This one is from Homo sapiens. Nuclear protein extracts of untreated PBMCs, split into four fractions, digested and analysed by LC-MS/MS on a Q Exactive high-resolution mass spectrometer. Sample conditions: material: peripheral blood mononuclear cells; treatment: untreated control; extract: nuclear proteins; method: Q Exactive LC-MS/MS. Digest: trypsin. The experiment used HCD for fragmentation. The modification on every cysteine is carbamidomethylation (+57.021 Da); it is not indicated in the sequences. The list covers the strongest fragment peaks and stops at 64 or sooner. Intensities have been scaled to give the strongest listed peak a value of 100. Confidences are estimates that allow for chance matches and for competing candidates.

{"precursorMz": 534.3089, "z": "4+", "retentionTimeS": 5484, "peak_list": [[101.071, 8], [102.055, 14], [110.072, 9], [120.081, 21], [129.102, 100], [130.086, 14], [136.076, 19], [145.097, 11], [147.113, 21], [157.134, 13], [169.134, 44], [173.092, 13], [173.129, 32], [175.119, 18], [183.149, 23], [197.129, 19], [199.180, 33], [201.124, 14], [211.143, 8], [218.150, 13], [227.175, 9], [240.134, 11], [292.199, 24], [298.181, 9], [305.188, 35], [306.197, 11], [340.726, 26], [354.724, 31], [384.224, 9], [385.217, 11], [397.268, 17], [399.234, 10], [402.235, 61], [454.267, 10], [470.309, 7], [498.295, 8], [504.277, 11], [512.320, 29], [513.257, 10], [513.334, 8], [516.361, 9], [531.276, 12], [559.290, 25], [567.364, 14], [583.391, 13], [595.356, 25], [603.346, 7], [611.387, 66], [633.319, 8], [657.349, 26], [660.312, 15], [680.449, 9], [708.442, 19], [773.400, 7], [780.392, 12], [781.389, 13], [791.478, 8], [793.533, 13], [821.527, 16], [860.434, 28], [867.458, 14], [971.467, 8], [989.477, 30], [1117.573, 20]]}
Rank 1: LLERVPIPVKESIEEPSAK [99%]
Monoisotopic mass: 2133.2045 Da; Intensity explained: 64%; Protein: U5 small nuclear ribonucleoprotein 200 kDa helicase (SNRNP200, O75643); Order not shown by the fragments: E3-R4, P8-V9, I13-E14, P16-S17
Peak assignments:
147.11  y1
218.15  y2
402.24  y4
531.28  y5
773.40  y7
860.43  y8
989.48  y9
1117.57  y10
559.29  y10^2
657.35  y12^2
227.18  b2
512.32  b4
611.39  b5
306.20  b5^2
708.44  b6
354.72  b6^2
821.53  b7
129.10  y1-H2O
130.09  y1-NH3
201.12  y2-NH3
384.22  y4-H2O
971.47  y9-H2O
199.18  a2
583.39  a5
680.45  a6
793.53  a7
169.13  internal VP-CO
183.15  internal PI-CO
197.13  internal VP
211.14  internal PI
385.22  internal ERV
399.23  internal LER
454.27  internal PVKE
102.06  imm E